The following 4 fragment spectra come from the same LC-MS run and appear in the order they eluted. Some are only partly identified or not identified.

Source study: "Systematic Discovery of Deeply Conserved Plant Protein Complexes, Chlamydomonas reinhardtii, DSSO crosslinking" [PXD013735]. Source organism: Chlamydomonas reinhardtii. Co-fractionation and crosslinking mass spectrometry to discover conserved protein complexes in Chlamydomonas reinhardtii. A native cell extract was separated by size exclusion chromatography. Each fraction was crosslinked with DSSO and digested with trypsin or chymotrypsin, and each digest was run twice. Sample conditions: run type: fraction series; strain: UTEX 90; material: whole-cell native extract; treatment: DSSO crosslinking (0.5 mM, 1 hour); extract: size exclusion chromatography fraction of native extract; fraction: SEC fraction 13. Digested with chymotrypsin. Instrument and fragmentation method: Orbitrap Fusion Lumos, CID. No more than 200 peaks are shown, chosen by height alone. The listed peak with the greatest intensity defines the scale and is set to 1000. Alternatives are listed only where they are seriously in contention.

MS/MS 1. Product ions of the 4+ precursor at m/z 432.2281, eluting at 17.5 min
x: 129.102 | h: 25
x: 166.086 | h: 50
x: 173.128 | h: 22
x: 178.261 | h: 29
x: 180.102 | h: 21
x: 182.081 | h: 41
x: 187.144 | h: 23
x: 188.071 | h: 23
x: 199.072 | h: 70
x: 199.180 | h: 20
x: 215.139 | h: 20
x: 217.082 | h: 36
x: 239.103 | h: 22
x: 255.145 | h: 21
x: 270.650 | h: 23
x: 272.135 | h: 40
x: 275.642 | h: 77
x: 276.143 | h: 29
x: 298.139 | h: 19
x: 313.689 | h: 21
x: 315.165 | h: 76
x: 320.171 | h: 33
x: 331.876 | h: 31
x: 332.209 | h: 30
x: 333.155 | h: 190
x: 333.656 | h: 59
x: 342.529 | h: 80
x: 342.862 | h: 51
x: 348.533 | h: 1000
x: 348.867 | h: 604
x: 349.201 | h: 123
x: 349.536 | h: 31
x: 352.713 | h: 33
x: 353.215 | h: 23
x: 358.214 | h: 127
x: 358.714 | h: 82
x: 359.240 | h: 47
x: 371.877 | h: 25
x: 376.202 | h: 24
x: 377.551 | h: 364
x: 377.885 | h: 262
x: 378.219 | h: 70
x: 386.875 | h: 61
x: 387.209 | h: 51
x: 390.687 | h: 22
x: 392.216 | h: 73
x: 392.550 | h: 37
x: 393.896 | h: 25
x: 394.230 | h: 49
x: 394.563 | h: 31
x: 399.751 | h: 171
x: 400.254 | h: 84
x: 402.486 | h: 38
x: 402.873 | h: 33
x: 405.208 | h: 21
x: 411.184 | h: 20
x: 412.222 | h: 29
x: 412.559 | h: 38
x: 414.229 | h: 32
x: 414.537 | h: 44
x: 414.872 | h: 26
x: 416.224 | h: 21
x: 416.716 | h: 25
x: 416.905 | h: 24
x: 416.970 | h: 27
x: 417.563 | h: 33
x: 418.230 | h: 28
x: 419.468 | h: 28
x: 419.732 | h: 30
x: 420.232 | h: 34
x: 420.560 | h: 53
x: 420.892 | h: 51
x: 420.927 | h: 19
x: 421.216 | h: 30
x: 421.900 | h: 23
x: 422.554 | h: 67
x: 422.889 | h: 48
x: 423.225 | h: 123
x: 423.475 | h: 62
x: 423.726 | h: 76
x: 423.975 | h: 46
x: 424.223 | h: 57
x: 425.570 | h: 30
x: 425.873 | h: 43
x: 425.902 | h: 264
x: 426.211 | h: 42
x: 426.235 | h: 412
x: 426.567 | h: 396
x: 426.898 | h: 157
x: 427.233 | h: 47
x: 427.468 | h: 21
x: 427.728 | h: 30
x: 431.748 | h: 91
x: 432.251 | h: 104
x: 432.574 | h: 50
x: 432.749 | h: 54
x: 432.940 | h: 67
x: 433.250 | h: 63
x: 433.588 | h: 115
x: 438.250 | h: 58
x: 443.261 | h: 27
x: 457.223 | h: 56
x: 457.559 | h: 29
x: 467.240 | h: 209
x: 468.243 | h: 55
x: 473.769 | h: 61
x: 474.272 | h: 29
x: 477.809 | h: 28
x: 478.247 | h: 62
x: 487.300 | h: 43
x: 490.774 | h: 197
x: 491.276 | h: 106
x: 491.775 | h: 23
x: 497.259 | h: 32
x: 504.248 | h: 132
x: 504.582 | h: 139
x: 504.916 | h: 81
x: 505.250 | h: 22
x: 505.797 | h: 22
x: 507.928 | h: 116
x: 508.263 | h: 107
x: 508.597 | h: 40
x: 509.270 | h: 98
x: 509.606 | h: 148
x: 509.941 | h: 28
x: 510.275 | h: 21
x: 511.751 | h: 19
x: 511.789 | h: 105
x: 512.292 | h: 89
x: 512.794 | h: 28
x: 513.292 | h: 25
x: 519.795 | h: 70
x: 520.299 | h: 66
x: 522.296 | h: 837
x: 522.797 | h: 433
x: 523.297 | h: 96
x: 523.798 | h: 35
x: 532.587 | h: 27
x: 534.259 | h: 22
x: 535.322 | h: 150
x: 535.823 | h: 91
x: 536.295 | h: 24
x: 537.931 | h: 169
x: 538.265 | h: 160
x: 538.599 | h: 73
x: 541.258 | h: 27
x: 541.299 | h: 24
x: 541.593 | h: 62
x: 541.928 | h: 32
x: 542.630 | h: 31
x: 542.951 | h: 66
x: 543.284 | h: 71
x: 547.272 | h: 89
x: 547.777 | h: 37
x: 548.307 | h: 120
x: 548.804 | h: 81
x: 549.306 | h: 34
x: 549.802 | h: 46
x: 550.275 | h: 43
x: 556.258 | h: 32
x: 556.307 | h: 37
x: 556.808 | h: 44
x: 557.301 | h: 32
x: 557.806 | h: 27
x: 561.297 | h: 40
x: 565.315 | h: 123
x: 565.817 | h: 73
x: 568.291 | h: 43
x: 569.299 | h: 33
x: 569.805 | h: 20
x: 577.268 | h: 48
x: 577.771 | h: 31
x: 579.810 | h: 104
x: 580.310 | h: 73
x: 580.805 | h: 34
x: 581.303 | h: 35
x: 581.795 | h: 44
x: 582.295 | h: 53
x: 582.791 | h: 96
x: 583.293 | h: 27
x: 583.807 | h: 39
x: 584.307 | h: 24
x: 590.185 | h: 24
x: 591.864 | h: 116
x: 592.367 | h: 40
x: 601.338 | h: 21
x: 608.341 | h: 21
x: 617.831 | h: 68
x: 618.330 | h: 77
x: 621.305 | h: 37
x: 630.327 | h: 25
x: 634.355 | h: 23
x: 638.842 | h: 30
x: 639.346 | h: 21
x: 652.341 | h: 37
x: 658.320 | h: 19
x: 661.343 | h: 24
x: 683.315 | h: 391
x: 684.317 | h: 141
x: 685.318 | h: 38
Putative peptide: RYFTDPAERESVKK (0.90)
Protein: Cyanobacterial aminoacyl-tRNA synthetase CAAD domain-containing protein (CHLRE_10g433950v5, A8IAW5)
Neutral mass: 1724.883 Da
Peak annotations:
y7^2 438.25
y8^2 473.77
y9^2 522.30
y9^3 348.53
y10^2 579.81
y10^3 386.88
y11^2 630.33
y11^3 420.56
b2 320.17
b3 467.24
b4 568.29
b5 683.32
b6^2 390.69
y1-H2O 129.10
b4-H2O 550.28
b4-H2O^2 275.64
b5-H2O^2 333.16
prec-H2O^4 427.73
int PAE 298.14
b4-H2O^2+i 276.14
b5-H2O^2+i 333.66
y9^3+i 348.87
y9^3+2i 349.20
y9^3+3i 349.54
y10^3+i 387.21
y11^3+i 420.89
b3+i 468.24
y8^2+i 474.27
y9^2+i 522.80
y9^2+2i 523.30
y9^2+3i 523.80
b4+i 569.30
y10^2+i 580.31
b5+i 684.32
b5+2i 685.32

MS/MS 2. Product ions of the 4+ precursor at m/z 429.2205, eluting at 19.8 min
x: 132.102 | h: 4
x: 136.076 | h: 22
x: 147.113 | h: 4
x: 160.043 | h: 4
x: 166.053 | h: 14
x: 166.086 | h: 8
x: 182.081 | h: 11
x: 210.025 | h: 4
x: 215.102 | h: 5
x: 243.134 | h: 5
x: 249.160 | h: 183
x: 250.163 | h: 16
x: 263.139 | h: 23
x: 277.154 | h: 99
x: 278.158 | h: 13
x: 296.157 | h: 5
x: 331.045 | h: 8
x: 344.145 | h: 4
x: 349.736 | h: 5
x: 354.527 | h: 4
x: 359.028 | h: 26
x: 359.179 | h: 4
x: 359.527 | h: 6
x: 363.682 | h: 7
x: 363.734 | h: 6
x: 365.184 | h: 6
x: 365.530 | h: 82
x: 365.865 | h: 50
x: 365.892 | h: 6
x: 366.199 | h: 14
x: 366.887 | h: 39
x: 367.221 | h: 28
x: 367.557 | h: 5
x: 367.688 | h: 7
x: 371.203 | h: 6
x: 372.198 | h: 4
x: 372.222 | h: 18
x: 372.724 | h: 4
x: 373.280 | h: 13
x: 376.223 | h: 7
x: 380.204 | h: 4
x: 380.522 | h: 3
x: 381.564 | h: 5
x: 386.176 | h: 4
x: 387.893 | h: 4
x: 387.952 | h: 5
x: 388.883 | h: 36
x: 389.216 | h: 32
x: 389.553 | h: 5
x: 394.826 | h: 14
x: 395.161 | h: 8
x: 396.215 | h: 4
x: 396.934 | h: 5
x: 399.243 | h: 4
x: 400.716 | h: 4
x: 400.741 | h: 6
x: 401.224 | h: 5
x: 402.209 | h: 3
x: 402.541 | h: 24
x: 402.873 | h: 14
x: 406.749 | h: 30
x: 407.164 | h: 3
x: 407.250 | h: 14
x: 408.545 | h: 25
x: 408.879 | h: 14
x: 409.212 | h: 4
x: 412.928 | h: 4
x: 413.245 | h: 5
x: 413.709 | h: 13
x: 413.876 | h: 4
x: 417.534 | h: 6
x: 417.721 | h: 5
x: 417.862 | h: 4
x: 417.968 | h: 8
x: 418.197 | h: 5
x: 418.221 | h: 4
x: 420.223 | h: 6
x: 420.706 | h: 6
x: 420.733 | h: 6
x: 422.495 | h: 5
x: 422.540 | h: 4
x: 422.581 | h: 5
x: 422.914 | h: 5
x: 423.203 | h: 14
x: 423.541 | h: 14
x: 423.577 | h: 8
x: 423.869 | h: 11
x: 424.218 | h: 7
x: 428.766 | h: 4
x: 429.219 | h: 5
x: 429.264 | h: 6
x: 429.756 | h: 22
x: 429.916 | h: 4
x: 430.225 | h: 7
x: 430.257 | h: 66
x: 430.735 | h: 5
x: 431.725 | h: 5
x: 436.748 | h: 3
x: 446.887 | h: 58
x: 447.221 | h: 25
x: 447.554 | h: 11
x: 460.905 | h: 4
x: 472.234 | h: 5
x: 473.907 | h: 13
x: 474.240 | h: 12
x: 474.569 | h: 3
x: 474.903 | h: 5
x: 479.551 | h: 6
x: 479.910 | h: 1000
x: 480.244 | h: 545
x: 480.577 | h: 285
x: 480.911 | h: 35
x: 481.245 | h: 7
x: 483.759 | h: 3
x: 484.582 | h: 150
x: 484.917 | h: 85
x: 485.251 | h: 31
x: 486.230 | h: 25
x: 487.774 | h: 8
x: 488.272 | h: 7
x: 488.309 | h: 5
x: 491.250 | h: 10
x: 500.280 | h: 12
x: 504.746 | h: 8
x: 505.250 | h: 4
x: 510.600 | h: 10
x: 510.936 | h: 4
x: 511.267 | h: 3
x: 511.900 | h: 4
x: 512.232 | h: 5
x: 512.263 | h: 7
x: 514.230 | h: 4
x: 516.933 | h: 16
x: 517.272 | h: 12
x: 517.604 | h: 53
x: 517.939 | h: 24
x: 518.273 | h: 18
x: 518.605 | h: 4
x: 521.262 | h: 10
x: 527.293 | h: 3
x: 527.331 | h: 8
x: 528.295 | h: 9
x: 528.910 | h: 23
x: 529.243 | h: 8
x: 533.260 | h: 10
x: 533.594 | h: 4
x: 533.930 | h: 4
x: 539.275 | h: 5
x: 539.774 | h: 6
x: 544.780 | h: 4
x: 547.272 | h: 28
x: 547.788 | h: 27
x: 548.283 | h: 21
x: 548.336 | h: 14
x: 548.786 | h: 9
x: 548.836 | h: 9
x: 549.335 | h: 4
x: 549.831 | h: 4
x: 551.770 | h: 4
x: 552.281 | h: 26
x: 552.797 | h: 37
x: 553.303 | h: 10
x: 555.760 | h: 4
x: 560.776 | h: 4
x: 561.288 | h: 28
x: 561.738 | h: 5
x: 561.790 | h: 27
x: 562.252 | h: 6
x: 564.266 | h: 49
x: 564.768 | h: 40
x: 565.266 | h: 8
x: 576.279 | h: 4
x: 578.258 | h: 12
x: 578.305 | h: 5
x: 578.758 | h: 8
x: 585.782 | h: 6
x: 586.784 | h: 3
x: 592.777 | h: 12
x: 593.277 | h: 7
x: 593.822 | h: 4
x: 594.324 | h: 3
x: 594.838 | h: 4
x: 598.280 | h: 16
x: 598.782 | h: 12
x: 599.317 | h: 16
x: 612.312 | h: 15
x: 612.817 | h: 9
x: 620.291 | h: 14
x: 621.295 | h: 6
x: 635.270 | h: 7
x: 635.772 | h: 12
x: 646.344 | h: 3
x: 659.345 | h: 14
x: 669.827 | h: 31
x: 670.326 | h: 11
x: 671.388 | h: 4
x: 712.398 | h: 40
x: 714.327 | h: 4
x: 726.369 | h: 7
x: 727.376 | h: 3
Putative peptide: YIVDEPHGVKGAGKPM(+15.99) (0.90)
Protein: glutamate--tRNA ligase (CHLRE_11g467547v5, A8JF35)
Neutral mass: 1712.853 Da
Peak annotations:
y1 166.05
y6 576.28
y11^2 547.79
y11^3 365.53
y12^2 612.31
y12^3 408.55
y13^2 669.83
y13^3 446.89
y14^3 479.91
y15^3 517.60
b2 277.15
b3 376.22
b4 491.25
b5 620.29
b10^3 380.20
y11-NH3^2 539.28
b10-NH3^2 561.29
a2 249.16
prec^4 429.22
int VD 215.10
int VDE 344.15
immonium Y 136.08
a2+i 250.16
b2+i 278.16
y11^3+i 365.87
y11^3+2i 366.20
y12^3+i 408.88
y12^3+2i 409.21
y13^3+i 447.22
y13^3+2i 447.55
y14^3+i 480.24
y14^3+2i 480.58
y14^3+3i 480.91
y15^3+i 517.94
y15^3+2i 518.27
y15^3+3i 518.61
y11-NH3^2+i 539.77
b10-NH3^2+i 561.79
y12^2+i 612.82
b5+i 621.30
y13^2+i 670.33

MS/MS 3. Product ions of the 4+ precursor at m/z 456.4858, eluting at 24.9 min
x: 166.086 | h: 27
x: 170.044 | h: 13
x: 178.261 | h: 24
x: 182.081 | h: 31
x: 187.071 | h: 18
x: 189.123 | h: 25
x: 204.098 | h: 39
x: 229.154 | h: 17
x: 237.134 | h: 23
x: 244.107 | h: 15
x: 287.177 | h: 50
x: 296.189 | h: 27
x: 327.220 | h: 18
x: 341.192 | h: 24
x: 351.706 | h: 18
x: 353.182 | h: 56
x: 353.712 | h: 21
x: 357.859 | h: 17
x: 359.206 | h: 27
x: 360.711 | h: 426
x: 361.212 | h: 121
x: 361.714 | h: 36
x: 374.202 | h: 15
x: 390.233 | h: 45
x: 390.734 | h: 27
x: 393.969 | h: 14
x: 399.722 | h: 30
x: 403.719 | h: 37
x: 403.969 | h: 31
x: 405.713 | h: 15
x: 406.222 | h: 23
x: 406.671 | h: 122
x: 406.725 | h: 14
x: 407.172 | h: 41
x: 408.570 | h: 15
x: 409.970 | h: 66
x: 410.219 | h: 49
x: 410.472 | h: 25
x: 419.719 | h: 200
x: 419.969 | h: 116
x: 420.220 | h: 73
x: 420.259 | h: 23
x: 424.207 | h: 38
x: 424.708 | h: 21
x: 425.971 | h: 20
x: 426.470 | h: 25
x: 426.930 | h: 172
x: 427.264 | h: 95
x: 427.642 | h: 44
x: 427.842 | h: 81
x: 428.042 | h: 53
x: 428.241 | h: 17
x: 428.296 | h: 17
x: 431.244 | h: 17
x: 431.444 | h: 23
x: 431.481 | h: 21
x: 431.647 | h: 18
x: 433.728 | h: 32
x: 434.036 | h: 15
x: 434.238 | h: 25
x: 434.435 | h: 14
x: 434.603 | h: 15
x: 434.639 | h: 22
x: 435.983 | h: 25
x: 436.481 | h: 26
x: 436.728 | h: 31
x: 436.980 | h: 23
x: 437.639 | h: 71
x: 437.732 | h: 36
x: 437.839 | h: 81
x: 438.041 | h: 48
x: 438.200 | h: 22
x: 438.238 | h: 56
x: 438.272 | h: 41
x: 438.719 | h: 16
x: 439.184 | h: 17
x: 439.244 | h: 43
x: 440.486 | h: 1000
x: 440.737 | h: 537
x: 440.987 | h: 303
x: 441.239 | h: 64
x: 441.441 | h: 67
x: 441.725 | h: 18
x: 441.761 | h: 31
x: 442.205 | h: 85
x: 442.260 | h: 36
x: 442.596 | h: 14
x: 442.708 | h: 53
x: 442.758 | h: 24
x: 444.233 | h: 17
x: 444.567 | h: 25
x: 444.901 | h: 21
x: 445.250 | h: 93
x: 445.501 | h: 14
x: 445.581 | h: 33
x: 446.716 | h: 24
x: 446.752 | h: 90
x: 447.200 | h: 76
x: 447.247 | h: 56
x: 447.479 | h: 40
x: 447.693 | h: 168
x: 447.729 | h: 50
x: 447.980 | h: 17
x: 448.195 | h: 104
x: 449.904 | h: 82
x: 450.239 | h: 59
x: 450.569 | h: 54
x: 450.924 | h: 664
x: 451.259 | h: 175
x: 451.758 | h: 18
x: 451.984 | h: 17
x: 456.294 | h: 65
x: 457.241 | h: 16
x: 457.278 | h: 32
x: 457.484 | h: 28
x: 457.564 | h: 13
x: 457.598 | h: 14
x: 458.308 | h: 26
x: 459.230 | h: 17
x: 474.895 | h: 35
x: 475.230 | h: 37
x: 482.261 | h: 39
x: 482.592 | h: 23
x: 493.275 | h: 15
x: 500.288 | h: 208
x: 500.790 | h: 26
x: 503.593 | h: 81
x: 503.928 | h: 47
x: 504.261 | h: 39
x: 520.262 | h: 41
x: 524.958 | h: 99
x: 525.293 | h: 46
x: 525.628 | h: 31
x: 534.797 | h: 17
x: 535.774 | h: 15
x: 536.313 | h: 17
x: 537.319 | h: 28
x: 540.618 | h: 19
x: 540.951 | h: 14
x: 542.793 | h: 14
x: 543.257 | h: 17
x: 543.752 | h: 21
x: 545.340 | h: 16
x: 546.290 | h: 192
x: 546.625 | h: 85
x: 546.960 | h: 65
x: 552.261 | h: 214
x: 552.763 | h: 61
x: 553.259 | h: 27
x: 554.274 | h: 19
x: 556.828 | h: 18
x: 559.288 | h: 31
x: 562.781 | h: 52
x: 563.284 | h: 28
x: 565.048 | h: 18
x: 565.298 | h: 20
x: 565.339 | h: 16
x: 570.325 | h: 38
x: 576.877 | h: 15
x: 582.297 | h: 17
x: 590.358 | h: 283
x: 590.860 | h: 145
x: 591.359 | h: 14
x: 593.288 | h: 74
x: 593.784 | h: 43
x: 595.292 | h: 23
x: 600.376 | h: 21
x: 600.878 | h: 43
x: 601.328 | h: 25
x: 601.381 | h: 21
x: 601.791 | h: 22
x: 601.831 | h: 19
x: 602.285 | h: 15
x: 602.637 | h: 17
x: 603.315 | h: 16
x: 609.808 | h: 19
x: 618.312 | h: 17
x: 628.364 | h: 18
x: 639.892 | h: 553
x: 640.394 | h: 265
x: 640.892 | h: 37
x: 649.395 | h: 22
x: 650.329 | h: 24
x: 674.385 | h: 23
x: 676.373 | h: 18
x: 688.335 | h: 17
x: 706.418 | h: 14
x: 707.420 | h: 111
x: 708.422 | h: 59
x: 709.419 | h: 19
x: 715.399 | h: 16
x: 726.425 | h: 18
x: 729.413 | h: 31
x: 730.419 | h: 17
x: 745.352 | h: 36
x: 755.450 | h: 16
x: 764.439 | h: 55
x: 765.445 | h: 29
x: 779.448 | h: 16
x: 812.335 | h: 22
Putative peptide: GEKM(+15.99)REQVEERLRF (0.50)
Neutral mass: 1821.914 Da
Peak annotations:
y1 166.09
y4^2 296.19
y5^2 360.71
y9^2 603.32
y11^3 503.59
y12^3 546.29
y12^4 409.97
b2 187.07
b9^2 552.26
y5-H2O^2 351.71
b9-H2O^2 543.26
b9-NH3^2 543.75
prec-CH4SO^4 440.49
prec-H2O^4 451.98
y5^2+i 361.21
y5^2+2i 361.71
y12^4+i 410.22
y12^4+2i 410.47
prec-CH4SO^4+i 440.74
prec-CH4SO^4+2i 440.99
prec-CH4SO^4+3i 441.24
y11^3+i 503.93
y11^3+2i 504.26
y12^3+i 546.63
y12^3+2i 546.96
b9^2+i 552.76

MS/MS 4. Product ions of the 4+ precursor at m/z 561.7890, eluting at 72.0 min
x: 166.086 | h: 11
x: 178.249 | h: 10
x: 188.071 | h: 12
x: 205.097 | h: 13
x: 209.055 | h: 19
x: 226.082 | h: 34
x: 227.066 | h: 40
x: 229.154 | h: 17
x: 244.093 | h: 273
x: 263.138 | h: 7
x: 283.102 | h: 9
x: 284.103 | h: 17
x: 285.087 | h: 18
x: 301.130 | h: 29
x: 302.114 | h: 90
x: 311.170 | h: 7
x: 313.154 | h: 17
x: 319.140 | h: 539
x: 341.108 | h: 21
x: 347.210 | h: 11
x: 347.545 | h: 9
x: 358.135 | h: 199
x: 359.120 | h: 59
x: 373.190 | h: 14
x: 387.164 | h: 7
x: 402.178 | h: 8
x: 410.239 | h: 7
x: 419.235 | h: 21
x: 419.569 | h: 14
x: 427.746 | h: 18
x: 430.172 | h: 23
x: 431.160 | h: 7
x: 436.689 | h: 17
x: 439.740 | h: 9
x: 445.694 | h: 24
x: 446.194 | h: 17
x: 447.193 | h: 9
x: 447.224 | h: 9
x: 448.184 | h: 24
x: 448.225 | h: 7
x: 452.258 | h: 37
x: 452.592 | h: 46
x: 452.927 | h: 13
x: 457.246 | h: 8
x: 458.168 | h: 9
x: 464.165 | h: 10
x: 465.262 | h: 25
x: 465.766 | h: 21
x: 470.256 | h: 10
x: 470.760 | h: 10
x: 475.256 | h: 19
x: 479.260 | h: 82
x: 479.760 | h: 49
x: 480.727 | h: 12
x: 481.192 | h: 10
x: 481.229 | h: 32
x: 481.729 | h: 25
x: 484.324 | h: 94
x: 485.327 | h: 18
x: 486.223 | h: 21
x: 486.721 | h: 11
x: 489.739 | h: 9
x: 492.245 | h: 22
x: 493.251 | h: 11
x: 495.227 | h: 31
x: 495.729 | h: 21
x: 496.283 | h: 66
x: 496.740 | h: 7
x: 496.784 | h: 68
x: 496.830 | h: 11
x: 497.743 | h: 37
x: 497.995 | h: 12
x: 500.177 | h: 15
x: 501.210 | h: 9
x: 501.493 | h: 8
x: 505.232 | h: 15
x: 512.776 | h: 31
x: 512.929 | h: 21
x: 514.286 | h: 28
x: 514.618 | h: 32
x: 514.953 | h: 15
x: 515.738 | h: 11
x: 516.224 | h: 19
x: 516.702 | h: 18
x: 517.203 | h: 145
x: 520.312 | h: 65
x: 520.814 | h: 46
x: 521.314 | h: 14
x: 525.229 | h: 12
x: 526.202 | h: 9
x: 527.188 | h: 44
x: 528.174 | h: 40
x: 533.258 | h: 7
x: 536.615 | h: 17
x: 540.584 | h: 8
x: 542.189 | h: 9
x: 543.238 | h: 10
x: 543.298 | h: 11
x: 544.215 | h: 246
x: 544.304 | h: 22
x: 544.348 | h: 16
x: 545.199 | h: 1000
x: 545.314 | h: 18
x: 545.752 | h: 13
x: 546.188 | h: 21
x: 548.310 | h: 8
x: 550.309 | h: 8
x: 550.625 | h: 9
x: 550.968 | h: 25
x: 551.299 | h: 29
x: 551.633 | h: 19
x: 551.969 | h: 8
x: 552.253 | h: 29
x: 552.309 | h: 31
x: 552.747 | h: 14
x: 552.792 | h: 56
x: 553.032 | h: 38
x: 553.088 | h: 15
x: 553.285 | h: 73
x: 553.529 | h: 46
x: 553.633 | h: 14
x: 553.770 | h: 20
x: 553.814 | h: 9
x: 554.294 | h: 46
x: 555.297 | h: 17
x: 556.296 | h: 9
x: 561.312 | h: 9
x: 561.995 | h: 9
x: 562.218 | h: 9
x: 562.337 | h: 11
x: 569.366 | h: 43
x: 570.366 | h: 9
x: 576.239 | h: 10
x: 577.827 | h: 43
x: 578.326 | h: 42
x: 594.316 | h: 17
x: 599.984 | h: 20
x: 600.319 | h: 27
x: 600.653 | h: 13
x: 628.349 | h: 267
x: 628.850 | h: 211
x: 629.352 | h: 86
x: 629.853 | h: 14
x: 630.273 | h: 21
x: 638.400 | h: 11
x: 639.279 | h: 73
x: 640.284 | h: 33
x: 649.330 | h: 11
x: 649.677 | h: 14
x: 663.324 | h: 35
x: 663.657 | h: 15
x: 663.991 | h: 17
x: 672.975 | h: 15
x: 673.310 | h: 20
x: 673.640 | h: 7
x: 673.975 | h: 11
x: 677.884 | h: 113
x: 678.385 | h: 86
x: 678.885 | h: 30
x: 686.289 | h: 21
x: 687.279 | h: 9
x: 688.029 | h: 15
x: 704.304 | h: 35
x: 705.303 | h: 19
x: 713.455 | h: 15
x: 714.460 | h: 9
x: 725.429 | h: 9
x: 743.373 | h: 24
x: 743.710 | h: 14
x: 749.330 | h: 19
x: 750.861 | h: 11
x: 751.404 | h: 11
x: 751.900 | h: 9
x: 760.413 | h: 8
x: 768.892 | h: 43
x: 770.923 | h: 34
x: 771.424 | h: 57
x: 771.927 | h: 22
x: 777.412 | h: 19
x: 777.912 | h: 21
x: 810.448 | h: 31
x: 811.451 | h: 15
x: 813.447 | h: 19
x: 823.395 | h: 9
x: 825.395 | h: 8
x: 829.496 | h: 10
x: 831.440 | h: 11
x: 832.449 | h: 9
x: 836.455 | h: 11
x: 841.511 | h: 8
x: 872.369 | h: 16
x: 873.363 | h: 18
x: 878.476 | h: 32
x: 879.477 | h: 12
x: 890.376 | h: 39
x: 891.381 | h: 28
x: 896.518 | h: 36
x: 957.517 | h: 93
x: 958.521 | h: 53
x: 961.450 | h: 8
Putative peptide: QGNFEQWVTDPVHIRPIAH (0.90)
Protein: Photosystem I P700 chlorophyll a apoprotein A2 (psaB, P09144)
Neutral mass: 2243.127 Da
Peak annotations:
y9^2 520.31
y9^3 347.21
y10^2 577.83
y11^2 628.35
y11^3 419.24
y12^2 677.88
y12^3 452.26
y13^2 770.92
y13^3 514.29
y15^3 599.98
b5 576.24
b6 704.30
b7 890.38
b3-NH3 283.10
b4-NH3 430.17
b6-H2O 686.29
b6-NH3 687.28
b7-H2O 872.37
y9^3+i 347.55
y11^3+i 419.57
y12^3+i 452.59
y12^3+2i 452.93
y13^3+i 514.62
y13^3+2i 514.95
y9^2+i 520.81
y9^2+2i 521.31
y10^2+i 578.33
y15^3+i 600.32
y15^3+2i 600.65
y11^2+i 628.85
y11^2+2i 629.35
y11^2+3i 629.85
y12^2+i 678.39
y12^2+2i 678.89
b6+i 705.30
y13^2+i 771.42
y13^2+2i 771.93
b7+i 891.38